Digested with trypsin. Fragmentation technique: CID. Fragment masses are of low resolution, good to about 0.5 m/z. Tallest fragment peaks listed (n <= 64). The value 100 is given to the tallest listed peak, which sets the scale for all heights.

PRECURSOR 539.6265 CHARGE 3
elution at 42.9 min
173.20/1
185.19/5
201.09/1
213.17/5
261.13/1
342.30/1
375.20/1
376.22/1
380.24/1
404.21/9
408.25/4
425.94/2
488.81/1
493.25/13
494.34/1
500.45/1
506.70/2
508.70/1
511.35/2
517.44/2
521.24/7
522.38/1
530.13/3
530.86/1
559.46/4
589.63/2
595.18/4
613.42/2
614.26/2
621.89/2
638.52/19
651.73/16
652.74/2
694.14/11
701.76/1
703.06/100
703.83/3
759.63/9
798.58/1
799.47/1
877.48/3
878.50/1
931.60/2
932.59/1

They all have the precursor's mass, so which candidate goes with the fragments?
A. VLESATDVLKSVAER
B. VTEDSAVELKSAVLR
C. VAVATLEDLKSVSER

Answer: A, VLESATDVLKSVAER.

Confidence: 90%
Fragment matches:
185.19	a(2)
213.17	b(2)
408.25	b(8)(2+)
425.94	y(12)(3+)
559.46	y(10)(2+)
595.18	y(11)(2+)
621.89	b(12)(2+)
638.52	y(12)(2+)
694.14	y(13)-H2O(2+)
703.06	y(13)(2+)
759.63	y(14)(2+)